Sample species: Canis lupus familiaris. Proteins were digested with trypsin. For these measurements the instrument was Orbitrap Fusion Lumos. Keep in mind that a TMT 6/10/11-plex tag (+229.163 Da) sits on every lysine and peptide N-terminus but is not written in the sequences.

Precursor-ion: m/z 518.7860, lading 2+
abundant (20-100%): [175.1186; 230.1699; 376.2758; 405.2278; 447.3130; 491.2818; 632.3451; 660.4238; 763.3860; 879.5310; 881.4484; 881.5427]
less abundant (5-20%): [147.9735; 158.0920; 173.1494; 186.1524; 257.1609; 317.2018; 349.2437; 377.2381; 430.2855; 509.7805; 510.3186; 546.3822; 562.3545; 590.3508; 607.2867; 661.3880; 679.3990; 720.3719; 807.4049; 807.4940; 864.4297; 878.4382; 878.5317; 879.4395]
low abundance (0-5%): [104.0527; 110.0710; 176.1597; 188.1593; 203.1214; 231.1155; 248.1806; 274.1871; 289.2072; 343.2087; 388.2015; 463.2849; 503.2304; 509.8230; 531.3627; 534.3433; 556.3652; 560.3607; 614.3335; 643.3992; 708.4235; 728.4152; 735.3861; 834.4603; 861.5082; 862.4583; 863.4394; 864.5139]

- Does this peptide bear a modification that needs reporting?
  None.

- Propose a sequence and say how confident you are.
  SLSDMVR
Reliability: highly likely, 90%

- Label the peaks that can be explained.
  b4 at 632.3451, tag ion at 230.1699, y3 at 405.2278, b5 at 763.3860, y1 at 175.1186, b1 at 317.2018, y2-NH3 at 257.1609, y1-NH3 at 158.0920, y6 at 720.3719, b2 at 430.2855, p-H2O++ at 509.7805, y5 at 607.2867, b6 at 862.4583, a1 at 289.2072, a5 at 735.3861, y2 at 274.1871, Imm-M at 104.0527, y3-NH3 at 388.2015, b4-H2O at 614.3335, y4-NH3 at 503.2304, a6 at 834.4603

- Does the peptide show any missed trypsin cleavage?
  Zero missed sites.